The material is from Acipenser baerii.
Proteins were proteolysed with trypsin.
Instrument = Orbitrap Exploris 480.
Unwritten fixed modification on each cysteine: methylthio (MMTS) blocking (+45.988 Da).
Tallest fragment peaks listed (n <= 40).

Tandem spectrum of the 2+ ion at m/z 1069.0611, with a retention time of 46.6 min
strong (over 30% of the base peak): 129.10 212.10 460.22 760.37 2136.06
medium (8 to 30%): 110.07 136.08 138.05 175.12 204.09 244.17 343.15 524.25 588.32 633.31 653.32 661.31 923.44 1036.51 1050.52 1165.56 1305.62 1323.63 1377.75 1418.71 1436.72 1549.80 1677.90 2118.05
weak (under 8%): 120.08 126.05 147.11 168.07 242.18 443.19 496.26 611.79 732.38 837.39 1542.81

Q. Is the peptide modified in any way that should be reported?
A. Modifications to report: none.

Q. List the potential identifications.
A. ALSDHHVYLEGTLLKPNMV
Probability: 0.99
Lower-ranked matches: none

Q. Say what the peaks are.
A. 110.07 H immonium | 136.08 Y immonium | 212.10 int(PN) | 244.17 a3 | 443.19 y4-NH3 | 460.22 y4 | 524.25 b5 | 588.32 y5 | 611.79 b11++ | 633.31 a6 | 653.32 b12-H2O++ | 661.31 b6 | 760.37 b7 | 923.44 b8 | 1036.51 b9 | 1165.56 b10 | 1305.62 b12-H2O | 1323.63 b12 | 1377.75 y12 | 1418.71 b13-H2O | 1436.72 b13 | 1549.80 b14 | 1677.90 b15